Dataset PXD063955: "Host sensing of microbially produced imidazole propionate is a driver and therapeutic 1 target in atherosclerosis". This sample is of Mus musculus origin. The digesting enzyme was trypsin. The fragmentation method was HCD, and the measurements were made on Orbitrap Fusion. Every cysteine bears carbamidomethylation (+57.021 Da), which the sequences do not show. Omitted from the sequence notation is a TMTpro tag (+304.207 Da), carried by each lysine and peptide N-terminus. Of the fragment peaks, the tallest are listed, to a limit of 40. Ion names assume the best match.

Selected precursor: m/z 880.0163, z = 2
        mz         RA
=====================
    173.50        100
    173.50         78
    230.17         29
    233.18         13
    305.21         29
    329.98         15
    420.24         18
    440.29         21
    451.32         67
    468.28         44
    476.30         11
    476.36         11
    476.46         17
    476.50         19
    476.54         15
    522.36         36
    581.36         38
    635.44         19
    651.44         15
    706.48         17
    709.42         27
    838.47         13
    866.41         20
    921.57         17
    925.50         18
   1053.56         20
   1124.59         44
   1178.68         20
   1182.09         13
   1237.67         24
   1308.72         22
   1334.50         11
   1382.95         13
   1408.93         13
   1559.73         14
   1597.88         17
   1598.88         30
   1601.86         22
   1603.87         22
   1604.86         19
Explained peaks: y1 at 451.32, y2 at 522.36, y3 at 635.44, y4 at 706.48, y10 at 1178.68, b1 at 468.28, b2 at 581.36, b8 at 1053.56, b9 at 1124.59, b10 at 1237.67, b11 at 1308.72, a1 at 440.29, tag ion at 305.21
ID: YIASAGADALAK [very high]
Elemental formula: C67[13C]14H133N15[15N]4O23; Mass error: +0.4 ppm; Bond coverage: 6 of 11; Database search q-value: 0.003; Precursor neutral mass: 1758.018 Da; Specificity: one end was not made by the enzyme